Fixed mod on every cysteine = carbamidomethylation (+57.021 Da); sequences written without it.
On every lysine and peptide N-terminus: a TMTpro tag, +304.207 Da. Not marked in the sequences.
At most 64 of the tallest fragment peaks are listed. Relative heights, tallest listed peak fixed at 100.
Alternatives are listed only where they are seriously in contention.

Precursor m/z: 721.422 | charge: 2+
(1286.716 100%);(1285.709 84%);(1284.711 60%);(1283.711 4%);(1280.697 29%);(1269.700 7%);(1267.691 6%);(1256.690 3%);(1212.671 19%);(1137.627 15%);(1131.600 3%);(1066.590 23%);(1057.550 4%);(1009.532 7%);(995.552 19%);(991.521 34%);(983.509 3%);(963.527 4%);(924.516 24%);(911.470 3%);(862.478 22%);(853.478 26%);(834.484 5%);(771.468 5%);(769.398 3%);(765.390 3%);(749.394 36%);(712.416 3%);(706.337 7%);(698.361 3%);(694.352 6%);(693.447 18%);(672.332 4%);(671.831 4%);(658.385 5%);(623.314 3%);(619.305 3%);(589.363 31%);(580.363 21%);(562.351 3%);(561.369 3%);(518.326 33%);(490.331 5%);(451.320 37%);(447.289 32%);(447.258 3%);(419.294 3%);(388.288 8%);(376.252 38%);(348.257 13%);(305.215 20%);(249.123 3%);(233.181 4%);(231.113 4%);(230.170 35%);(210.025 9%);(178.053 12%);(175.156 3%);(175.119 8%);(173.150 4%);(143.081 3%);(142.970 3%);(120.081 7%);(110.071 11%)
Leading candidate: AAAACLEK (99%)
Mods: only the fixed ones; Monoisotopic mass: 1440.8256 Da; Intensity explained: 47%; Bond coverage: 7 of 7; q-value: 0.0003; Protein: Protein unc-45 homolog A (Unc45a, Q99KD5); Residues: 923-930; Taxon: Mus musculus; Neutral mass: 1440.829 Da; Stretches of unproven order: none
Ion assignments:
143.081: int AA
305.215: cleaved tag
348.257: a1
376.252: b1
419.294: a2
447.289: b2
451.320: y1
490.331: a3
518.326: b3
561.369: a4
562.351: y2-H2O
580.363: y2
589.363: b4
693.447: y3
712.416: parent-H2O^2
749.394: b5
834.484: a6
853.478: y4
862.478: b6
924.516: y5
963.527: a7
991.521: b7
995.552: y6
1066.590: y7

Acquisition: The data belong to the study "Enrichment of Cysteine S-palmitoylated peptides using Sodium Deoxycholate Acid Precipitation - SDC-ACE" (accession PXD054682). The study's record names Acyrthosiphon pisum and Mus musculus. The sample: material: tissue membrane protein fraction (pooled TMT mix of six tissues); tmt channels: kidney, heart, brain, liver, brown adipose tissue, white adipose tissue (2 replicates each), tissue mixture; extract: SDC-ACE enriched de-palmitoylated peptides; method: TMTpro labelling, high pH RP fractionation, Orbitrap Exploris 480, HCD; fraction: high pH fraction 05. Enzyme: trypsin. Fragmentation | HCD.